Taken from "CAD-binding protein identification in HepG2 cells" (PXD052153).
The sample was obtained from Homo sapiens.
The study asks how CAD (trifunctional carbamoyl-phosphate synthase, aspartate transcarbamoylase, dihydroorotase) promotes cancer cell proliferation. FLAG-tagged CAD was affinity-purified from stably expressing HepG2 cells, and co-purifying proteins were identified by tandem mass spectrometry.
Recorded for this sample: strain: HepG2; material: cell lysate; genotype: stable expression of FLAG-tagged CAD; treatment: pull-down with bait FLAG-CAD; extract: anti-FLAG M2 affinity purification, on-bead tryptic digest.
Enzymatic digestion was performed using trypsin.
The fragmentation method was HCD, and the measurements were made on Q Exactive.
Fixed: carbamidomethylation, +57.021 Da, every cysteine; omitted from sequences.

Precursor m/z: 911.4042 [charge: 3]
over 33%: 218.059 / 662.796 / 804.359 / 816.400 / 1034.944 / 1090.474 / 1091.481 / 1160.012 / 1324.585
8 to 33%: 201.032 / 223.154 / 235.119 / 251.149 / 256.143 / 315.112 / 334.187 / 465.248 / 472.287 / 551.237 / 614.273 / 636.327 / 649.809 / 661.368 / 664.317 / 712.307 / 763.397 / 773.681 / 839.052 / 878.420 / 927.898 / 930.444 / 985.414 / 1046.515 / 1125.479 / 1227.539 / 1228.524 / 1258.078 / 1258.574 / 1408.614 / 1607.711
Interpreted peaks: 472.287 y4; 816.400 y7 +PSC; 930.444 y8 +N; 1090.474 y9 +C; 1227.539 y10 +H; 614.273 y10^2; 1324.585 y11 +P; 662.796 y11^2; 1607.711 y13 +PW; 804.359 y13^2; 927.898 y15^2 +SC; 985.414 y16^2 +D; 1034.944 y17^2 +V; 1091.481 y18^2 +L; 1160.012 y19^2 +H; 1258.078 y21^2 +PV; 839.052 y21^3; 218.059 b2 +GC; 315.112 b3 +P; 551.237 b5 +VH; 664.317 b6 +L; 763.397 b7 +V; 878.420 b8 +D; 1125.479 b10 +SC; 1408.614 b12 +PW; 636.327 a6; 223.154 HL-CO internal; 235.119 PH internal; 251.149 HL internal; 334.187 PVH internal; 465.248 HLVD internal; 661.368 PVHLVD internal; 1258.574 y21^2 iso1
Peptide: GCPVHLVDSCPWPHCNPSCPTVR (0.99)
Elemental formula: C115H174N36O34S4
Theoretical neutral mass: 2731.1876 Da
Mass error: +1.2 ppm
Taxon: Homo sapiens
Precursor neutral mass: 2731.191 Da
Residues whose order the peaks leave open: G1-C2, S9-C10, P11-W12, P17-C19, P20-R23